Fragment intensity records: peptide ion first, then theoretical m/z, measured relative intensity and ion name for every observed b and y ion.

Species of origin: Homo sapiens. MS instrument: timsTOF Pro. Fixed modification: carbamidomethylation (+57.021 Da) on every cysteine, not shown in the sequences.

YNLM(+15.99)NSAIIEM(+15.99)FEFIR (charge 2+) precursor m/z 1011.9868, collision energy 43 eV
278.114,0.774 b2
288.203,0.387 y2
391.198,0.645 b3
435.271,0.538 y3
538.233,0.247 b4
564.314,0.387 y4
652.276,0.591 b5
711.382,0.699 y5
739.308,0.215 b6
810.345,0.495 b7
858.418,0.516 y6
923.429,0.441 b8
987.460,0.118 y7
1036.513,0.495 b9
1100.544,0.581 y8
1165.556,0.247 b10
1213.629,1.000 y9
1371.698,0.215 y11

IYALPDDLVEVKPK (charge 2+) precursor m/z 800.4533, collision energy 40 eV
244.166,0.061 y2
277.155,0.392 b2
348.192,1.000 b3
372.261,0.173 y3
461.276,0.106 b4
471.329,0.092 y4
558.329,0.096 b5
600.372,0.056 y5
699.440,0.068 y6
788.383,0.104 b7
812.524,0.046 y7
927.551,0.078 y8
1000.535,0.016 b9
1042.578,0.060 y9
1129.578,0.028 b10
1139.631,0.276 y10
1252.715,0.081 y11
1323.752,0.081 y12

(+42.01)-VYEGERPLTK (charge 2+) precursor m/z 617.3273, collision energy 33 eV
305.150,0.318 b2
361.245,0.217 y3
434.192,0.175 b3
458.297,0.359 y4
614.398,0.300 y5
743.441,0.258 y6
776.357,0.281 b6
800.462,0.581 y7
929.505,1.000 y8
986.494,0.244 b8
1087.542,0.152 b9
1092.568,0.512 y9

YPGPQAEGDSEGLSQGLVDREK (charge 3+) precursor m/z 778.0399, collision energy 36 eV
261.123,0.718 b2
276.155,0.169 y2
318.145,0.427 b3
408.732,0.347 y7^2
415.198,0.476 b4
432.257,0.298 y3
472.762,0.476 y8^2
516.278,0.758 y9^2
543.256,0.258 b5
547.283,0.621 y4
614.293,0.363 b6
646.352,0.210 y5
665.852,0.460 y12^2
709.368,0.452 y13^2
743.336,0.395 b7
759.436,0.387 y6
795.392,0.387 y15^2
800.357,0.460 b8
816.457,1.000 y7
859.913,0.492 y16^2
895.432,0.436 y17^2
915.384,0.371 b9
944.516,0.339 y8
1002.416,0.185 b10
1007.987,0.661 y19^2
1031.548,0.581 y9
1036.498,0.621 y20^2
1085.025,0.347 y21^2
1093.503,0.210 b21^2
1131.459,0.081 b11
1188.480,0.379 b12
1201.654,0.194 y11
1301.564,0.347 b13
1417.728,0.331 y13

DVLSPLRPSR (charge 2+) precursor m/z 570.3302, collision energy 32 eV
328.187,0.333 b3
359.204,1.000 y3
415.219,0.247 b4
515.305,0.420 y4
628.389,0.469 y5
725.442,0.346 y6
781.457,0.173 b7
812.474,0.358 y7
878.509,0.481 b8
925.558,0.593 y8
965.541,0.593 b9

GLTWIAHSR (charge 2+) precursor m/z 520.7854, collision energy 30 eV
262.151,0.325 y2
272.160,0.204 b3
399.210,0.211 y3
458.240,0.061 b4
470.247,1.000 y4
583.331,0.906 y5
769.410,0.413 y6
779.420,0.123 b7
866.452,0.022 b8
870.458,0.276 y7

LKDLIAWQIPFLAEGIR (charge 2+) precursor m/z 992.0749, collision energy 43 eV
345.224,0.448 y3
357.213,0.224 b3
470.297,0.476 b4
474.267,0.259 y4
545.304,0.168 y5
583.381,1.000 b5
654.419,0.629 b6
658.388,0.343 y6
840.498,0.147 b7
902.509,0.531 y8
968.556,0.343 b8
1015.594,0.070 y9
1081.641,0.364 b9
1143.652,0.217 y10
1329.731,0.336 y11
1400.769,0.280 y12

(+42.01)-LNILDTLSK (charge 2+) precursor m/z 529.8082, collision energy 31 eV
234.145,0.454 y2
270.145,0.468 b2
347.229,0.610 y3
383.229,0.617 b3
448.277,0.624 y4
563.304,0.553 y5
676.388,1.000 y6
789.472,0.589 y7
903.515,0.532 y8

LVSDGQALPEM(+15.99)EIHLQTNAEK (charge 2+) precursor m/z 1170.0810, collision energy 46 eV
347.193,0.477 y3
415.219,0.242 b4
461.235,0.500 y4
562.283,0.445 y5
600.299,0.516 b6
671.336,1.000 b7
690.342,0.430 y6
784.420,0.820 b8
803.426,0.234 y7
940.485,0.359 y8
1182.611,0.352 y10
1329.647,0.445 y11
1555.742,0.172 y13
1668.826,0.086 y14